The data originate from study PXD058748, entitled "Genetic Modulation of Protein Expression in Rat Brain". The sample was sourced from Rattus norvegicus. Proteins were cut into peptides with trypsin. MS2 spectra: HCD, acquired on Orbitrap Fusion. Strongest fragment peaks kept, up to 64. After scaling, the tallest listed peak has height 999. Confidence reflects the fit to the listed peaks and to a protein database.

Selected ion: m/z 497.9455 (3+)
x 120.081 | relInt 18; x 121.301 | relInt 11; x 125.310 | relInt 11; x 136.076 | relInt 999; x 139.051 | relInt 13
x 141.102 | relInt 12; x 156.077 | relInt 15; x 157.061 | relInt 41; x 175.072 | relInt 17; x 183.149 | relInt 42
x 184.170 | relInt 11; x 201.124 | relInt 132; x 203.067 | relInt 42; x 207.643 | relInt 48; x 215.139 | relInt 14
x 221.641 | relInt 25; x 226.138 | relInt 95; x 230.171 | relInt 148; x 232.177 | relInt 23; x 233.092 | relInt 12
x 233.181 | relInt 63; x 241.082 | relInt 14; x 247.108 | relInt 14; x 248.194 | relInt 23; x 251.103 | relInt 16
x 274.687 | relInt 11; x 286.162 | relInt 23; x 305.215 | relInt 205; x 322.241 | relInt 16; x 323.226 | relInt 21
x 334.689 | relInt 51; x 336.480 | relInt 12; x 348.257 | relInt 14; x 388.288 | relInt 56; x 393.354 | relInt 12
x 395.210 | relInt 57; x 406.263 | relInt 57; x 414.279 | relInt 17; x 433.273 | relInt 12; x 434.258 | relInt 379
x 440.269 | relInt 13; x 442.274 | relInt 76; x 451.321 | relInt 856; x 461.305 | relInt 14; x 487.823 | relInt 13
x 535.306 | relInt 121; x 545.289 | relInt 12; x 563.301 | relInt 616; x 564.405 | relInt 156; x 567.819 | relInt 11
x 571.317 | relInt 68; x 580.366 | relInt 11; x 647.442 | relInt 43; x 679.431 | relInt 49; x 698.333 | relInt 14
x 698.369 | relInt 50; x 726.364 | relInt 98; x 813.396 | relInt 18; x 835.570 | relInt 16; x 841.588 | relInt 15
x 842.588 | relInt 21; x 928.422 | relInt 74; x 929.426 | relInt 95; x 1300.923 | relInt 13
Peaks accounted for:
- 136.076: imm Y
- 175.072: internal-SD-28
- 203.067: internal-SD
- 233.092: internal-YS-18
- 251.103: internal-YS
- 305.215: tag ion
- 406.263: a1
- 434.258: b1
- 451.321: y1
- 535.306: a2
- 545.289: b2-18
- 563.301: b2
- 564.405: y2
- 679.431: y3
- 698.369: a3
- 726.364: b3
- 813.396: b4
- 928.422: b5
Proposed peptide: (tmtpro)-EEYSDLK(tmtpro) (0.98)
Mods: a TMTpro tag on the N-terminus and a TMTpro tag on K7; Elemental formula: C54[13C]14H108N10[15N]4O22; Calculated mass: 1490.8114 Da; Error: +2.2 ppm; Matched intensity: 72%; Cleavages seen: 6 of 6; Organism: Rattus norvegicus; Order taken from the database: none